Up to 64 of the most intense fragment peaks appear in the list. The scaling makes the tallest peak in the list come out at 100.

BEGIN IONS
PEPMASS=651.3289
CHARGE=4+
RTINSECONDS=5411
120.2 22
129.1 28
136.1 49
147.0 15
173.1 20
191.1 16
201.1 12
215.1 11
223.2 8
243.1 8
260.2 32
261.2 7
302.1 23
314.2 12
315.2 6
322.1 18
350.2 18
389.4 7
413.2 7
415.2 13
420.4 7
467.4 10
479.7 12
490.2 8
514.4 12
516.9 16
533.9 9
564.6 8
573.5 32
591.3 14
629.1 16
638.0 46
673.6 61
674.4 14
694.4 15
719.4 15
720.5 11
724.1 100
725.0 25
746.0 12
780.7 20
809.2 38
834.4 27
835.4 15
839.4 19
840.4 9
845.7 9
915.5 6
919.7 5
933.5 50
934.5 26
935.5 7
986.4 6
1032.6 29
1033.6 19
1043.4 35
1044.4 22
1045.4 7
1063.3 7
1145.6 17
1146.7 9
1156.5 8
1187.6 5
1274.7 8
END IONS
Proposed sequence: YWKEECFGLTAELVVDKAMELK
How sure: 0.99
Next best: none found
Modifications: none; Formula: C119H184N26O35S2; Error: +0.2 ppm; Matched intensity: 72%; Protein's organism: Mus musculus; Stretches of unproven order: Y1-W2, E4-C6, A18-M19
What each peak is:
y13^2+: 724.1
y12^2+: 673.6
y8: 933.5
Y immonium: 136.1
y11^2+: 638.0
y15^2+: 809.2
b8: 1043.4
y10^2+: 573.5
y2: 260.2
y9: 1032.6
y1-18: 129.1
y7: 834.4
y8 isotope: 934.5
b8 isotope: 1044.4
y14^2+: 780.7
y9 isotope: 1033.6
b6: 839.4
a2: 322.1
b2: 350.2
y10: 1145.6
y9^2+: 516.9
y11-18^2+ or b10^2+: 629.1
y6: 719.4
y1: 147.0
y5: 591.3
y8^2+: 467.4
y10 isotope: 1146.7
b6 isotope: 840.4
y2-17: 243.1
y11: 1274.7
b9: 1156.5
y19^2+: 1063.3
b6^2+: 420.4
y3: 389.4
y8-18: 915.5
b7: 986.4

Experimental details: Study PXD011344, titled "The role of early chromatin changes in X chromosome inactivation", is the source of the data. The sample under study is from Mus musculus. Digestion of the proteins employed trypsin. Instrument: Orbitrap Fusion (fragmentation by HCD). Low-resolution MS/MS; allow 0.5 m/z on fragment masses.